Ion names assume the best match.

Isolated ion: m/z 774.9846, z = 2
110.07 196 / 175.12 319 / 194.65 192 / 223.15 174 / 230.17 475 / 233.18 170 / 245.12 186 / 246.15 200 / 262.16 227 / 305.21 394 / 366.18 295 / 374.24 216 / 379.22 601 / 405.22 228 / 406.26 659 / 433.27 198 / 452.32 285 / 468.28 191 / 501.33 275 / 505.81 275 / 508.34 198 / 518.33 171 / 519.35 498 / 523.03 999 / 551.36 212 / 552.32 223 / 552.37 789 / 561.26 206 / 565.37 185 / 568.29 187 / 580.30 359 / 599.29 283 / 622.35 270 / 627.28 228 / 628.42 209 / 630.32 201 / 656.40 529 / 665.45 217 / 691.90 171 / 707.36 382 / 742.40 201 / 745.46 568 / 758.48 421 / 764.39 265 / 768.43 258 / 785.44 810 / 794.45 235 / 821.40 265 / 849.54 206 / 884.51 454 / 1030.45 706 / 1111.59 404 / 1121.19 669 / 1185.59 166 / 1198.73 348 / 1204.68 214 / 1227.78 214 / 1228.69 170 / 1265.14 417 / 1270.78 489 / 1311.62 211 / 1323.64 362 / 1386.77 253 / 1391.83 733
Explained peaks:
mz,ion
785.44,b4
552.37,y2
406.26,b1
656.40,b3
519.35,b2
884.51,b5
305.21,cleaved tag
366.18,int(HEV)
501.33,b2-H2O
665.45,y3
628.42,a3
110.07,imm H
Proposed peptide: [TMTpro]-TLHEVITK[TMTpro]
Match confidence: almost certain
Mass error: +0.9 ppm | Bond coverage: 6 of 7 | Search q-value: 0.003 | Protein: Catenin delta-2 (CTNND2, Q9UQB3) | Position in protein: 966-973 | Peptide ends: one end was not made by the enzyme

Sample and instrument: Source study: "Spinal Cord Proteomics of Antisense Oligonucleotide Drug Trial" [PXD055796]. The sample comes from Homo sapiens. Conditions of this sample: run type: fraction series; material: spinal cord tissue; extract: high-pH reversed-phase peptide fraction; fraction: 05. For digestion, trypsin was used. How were the spectra acquired? On Orbitrap Astral, using HCD.